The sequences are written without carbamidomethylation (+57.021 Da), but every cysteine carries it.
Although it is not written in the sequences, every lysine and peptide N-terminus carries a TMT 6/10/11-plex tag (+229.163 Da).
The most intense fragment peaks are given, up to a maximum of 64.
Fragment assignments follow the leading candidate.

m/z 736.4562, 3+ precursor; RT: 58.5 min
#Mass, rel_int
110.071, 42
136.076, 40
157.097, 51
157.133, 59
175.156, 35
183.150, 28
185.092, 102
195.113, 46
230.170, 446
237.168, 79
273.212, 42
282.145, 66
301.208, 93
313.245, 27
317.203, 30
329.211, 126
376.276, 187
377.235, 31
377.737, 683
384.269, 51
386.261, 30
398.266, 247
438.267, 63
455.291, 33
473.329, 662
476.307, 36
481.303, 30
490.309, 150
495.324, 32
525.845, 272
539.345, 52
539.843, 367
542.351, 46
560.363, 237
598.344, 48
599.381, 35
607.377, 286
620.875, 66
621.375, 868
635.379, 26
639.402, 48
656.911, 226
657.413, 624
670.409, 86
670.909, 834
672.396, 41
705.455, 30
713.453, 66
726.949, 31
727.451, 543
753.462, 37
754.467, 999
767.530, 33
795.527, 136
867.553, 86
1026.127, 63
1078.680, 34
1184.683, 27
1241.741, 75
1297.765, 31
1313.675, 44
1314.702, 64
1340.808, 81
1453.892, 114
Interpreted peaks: 376.276 y(1)+ +K | 473.329 y(2)+ +P | 237.168 y(2)++ | 560.363 y(3)+ +S | 657.413 y(4)+ +P | 329.211 y(4)++ | 754.467 y(5)+ +P | 377.737 y(5)++ | 867.553 y(6)+ +L | 301.208 b(1)+ +A | 438.267 b(2)+ +H | 795.527 b(3)+ +K | 398.266 b(3)++ | 490.309 b(5)++ +PS | 1078.680 b(6)+ +V | 539.843 b(6)++ | 1241.741 b(7)+ +Y | 621.375 b(7)++ | 1340.808 b(8)+ +V | 670.909 b(8)++ | 1453.892 b(9)+ +L | 727.451 b(9)++ | 542.351 y(3)-H2O+ | 639.402 y(4)-H2O+ | 1297.765 y(10)-H2O+ | 481.303 b(5)-H2O++ | 273.212 a(1)+ | 767.530 a(3)+ | 157.097 int(PS-CO) | 185.092 int(PS) | 195.113 int(PP) | 282.145 int(PPS) | 495.324 int(HK) | 110.071 immonium H | 136.076 immonium Y | 230.170 tag ion
Assignment: AHKPSVYVLPPSPK (confident, 99%)
Error: +1.0 ppm; Cleavages seen: 12 of 13; Measured neutral mass: 2206.347 Da; Stretches of unproven order: P4-S5

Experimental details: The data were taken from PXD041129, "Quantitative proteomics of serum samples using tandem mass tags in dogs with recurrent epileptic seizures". organism=Canis lupus. Recorded for this sample: material: serum. Digestion: trypsin. Measurements were performed with Q Exactive as the instrument.